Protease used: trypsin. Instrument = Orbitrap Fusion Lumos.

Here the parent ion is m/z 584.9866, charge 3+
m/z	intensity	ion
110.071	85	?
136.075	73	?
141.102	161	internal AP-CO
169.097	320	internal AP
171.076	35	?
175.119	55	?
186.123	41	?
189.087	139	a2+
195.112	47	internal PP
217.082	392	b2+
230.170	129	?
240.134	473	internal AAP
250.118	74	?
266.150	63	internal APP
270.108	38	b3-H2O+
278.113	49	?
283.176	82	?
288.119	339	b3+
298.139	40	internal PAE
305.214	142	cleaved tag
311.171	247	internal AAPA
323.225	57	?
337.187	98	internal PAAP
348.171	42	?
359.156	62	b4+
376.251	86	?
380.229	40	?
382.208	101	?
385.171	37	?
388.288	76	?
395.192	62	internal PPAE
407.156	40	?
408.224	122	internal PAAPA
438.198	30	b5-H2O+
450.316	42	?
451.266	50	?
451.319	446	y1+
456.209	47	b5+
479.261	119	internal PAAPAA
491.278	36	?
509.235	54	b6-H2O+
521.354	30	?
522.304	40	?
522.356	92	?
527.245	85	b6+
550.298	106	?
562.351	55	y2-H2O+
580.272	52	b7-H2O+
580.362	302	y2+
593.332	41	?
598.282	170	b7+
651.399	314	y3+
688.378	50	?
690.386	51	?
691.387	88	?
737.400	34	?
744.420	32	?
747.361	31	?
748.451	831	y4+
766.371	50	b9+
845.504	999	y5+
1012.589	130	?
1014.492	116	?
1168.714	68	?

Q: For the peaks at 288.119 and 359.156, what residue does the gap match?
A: Between the peaks lies a gap of 71.037, matching alanine (A), for which the residue mass is 71.037.

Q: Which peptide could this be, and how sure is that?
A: SEAAPAAPAAAPPAEK[TMTpro] (firm)

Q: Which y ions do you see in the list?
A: y1, y2, y3, y4 and y5.

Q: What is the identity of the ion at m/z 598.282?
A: The ion observed at m/z 598.282 is b7+. It represents the first 7 residues (SEAAPAA), charge 1+.

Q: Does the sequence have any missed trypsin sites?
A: No site was missed.

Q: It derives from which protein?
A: Histone H1.2 (H1-2, P15864), residues 2 to 17.